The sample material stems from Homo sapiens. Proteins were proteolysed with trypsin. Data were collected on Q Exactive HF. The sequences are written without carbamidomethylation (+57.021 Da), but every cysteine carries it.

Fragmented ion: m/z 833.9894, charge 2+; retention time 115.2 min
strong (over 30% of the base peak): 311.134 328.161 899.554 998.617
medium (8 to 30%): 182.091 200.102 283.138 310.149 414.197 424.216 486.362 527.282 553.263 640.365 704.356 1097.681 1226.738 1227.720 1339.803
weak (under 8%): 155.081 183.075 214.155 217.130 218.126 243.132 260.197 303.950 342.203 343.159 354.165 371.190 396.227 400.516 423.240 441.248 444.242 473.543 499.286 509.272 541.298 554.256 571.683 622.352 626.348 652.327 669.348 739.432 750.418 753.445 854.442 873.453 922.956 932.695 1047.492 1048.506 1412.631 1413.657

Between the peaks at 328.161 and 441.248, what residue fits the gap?
The gap equals 113.087 and corresponds to leucine or isoleucine (L/I), which has a residue mass of 113.084.

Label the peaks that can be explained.
y2 +IK (260.197) | y4 +LI (486.362) | y9 (899.554) | y10 +V (998.617) | y11 +V (1097.681) | y12 +E (1226.738) | y13 +I (1339.803) | b2 +QA (200.102) | b3 +Q (328.161) | b4 +I (441.248) | b6 +EV (669.348) | b2-H2O (182.091) | b2-NH3 (183.075) | b3-H2O (310.149) | b3-NH3 (311.134) | b4-H2O (423.240) | b4-NH3 (424.216) | b5-NH3 (553.263) | b6-NH3 (652.327) | b7-H2O (750.418) | int IE (243.132) | int IEV (342.203) | int PSAS (343.159) | int QIE (371.190) | int PSASA (414.197) | int PSASAL (527.282)

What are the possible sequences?
QAQIEVVPSASALIIK
Certainty: 0.99

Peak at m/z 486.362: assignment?
The peak at m/z 486.362 is the ion y4, which here means the last 4 residues (LIIK), charge 1+.

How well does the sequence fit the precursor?
The theoretical value, m/z 833.9905, yields a relative error of -1.4 ppm.